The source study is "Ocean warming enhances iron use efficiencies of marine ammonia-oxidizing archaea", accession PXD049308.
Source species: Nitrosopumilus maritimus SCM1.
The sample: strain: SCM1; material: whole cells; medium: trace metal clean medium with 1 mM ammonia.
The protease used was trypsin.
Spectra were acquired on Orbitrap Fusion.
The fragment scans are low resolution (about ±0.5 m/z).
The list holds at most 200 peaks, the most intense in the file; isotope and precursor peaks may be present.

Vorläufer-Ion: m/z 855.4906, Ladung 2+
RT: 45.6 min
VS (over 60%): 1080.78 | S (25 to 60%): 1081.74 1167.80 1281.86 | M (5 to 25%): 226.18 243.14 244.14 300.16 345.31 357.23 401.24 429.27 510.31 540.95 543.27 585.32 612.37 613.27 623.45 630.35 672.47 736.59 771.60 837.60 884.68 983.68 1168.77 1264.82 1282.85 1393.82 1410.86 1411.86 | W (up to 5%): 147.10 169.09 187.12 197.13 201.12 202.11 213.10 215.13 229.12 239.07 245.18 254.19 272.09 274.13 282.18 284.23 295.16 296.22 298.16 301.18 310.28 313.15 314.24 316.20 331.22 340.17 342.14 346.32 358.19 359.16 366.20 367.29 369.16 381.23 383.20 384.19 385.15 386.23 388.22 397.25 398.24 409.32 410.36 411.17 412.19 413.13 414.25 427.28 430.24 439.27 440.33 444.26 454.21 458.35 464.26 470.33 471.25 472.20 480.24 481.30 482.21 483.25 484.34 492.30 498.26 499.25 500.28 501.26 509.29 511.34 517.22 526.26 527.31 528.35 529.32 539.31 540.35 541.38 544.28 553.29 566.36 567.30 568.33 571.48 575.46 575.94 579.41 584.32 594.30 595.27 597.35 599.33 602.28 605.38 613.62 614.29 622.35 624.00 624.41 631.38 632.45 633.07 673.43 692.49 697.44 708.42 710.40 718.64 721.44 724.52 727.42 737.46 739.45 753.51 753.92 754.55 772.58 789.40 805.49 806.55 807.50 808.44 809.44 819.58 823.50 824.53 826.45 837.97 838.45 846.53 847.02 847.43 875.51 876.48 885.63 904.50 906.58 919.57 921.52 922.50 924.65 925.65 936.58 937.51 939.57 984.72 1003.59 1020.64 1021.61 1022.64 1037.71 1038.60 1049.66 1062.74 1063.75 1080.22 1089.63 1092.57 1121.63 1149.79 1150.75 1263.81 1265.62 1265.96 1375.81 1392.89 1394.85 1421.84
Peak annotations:
ion	m/z
y2+	244.14
y3+	345.31
y4+	458.35
y5+	571.48
y6+	672.47
y7+	771.60
y8+	884.68
y9+	983.68
y10+	1080.78
y11+	1167.80
y12+	1281.86
y13+	1410.86
b2+	187.12
b3+	300.16
b4+	429.27
b5+	543.27
b6+	630.35
b10+	1038.60
y2-H2O+	226.18
y4-H2O+	440.33
y10-H2O+	1062.74
y11-H2O+	1149.79
y12-H2O+	1263.81
y12-NH3+	1264.82
y13-H2O+	1392.89
y13-NH3+	1393.82
b4-H2O+	411.17
b5-NH3+	526.26
b6-H2O+	612.37
b6-NH3+	613.27
b7-NH3+	710.40
b8-H2O+	808.44
b8-NH3+	809.44
b10-NH3+	1021.61
a4+	401.24
a6+	602.28
b4+ isotope	430.24
b5-NH3+ isotope	527.31
b5+ isotope	544.28
b6+ isotope	631.38
y6+ isotope	673.43
y7+ isotope	772.58
y8+ isotope	885.63
y9+ isotope	984.72
b10-NH3+ isotope	1022.64
y10+ isotope	1081.74
y11+ isotope	1168.77
y12+ isotope	1282.85
y13-NH3+ isotope	1394.85
y13+ isotope	1411.86
First choice: ADIENSPVIVTLLTPK, high, 99%
Modified residues: none
Elemental formula: C77H132N18O25
Calculated mass: 1708.9611 Da
Backbone bonds with an ion: 13 of 15
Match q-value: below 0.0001
Protein match: Fumarate lyase (Nmar_1260, A9A1H7)
Measured neutral mass: 1708.967 Da